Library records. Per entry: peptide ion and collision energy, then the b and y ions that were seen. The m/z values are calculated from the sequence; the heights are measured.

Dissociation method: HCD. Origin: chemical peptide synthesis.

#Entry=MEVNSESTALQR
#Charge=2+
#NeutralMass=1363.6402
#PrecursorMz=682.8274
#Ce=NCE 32
   mass/charge             RA     Annotation
       175.119             10             y1
       261.090            100             b2
       303.178              8             y2
       360.159             14             b3
       416.262              8             y3
       474.202              2             b4
       487.299             10             y4
       588.346             14             y5
       675.378             46             y6
       804.421             28             y7
       891.453             51             y8
      1005.496             73             y9
      1104.564             41            y10
      1233.607              5            y11

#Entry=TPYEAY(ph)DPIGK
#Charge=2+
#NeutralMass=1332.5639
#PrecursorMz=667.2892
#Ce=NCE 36
   mass/charge             RA     Annotation
       147.113             14             y1
       199.108             23             b2
       204.134             79             y2
       317.218              9             y3
       362.171             16             b3
       414.271            100             y4
       491.214             14             b4
       529.298             10             y5
       562.251              7             b5
       616.765              6          y10²⁺
       772.328             10             y6
       805.280              5             b6
       843.365             28             y7
       920.307             22             b7
       972.407             12             y8
      1135.471             25             y9

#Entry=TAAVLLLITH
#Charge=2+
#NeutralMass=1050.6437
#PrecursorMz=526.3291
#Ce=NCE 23
   mass/charge             RA     Annotation
       156.077              8             y1
       173.092             50             b2
       244.129             52             b3
       257.124             12             y2
       343.198             44             b4
       355.234              5           y6²⁺
       370.208             23             y3
       404.768              2           y7²⁺
       440.287              7           y8²⁺
       456.282             24             b5
       483.293             35             y4
       569.366             15             b6
       596.377             54             y5
       682.450              9             b7
       709.461            100             y6
       795.534              3             b8
       808.529             38             y7
       879.566             76             y8
       950.603              3             y9

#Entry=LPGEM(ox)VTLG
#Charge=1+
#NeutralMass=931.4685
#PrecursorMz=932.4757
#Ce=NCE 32
   mass/charge             RA     Annotation
       211.144             21             b2
       268.166              7             b3
       397.208             52             b4
       536.275             12             y5
       544.244             86             b5
       643.312             78             b6
       744.360            100             b7
       819.392             73             y8
       857.444             31             b8

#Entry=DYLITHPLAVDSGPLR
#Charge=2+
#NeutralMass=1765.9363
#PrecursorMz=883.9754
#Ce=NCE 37
   mass/charge             RA     Annotation
       175.119             13             y1
       279.098             61             b2
       385.256              2             y3
       392.182             38             b3
       442.277              4             y4
       505.266              5             b4
       512.793              3          y10²⁺
       529.309             58             y5
       581.322              4          y11²⁺
       606.313              6             b5
       631.846              1          y12²⁺
       644.336              7             y6
       743.405              7             y7
       814.442             10             y8
       927.526             10             y9
      1024.579            100            y10
      1161.637             17            y11
      1262.685             17            y12
      1375.769              3            y13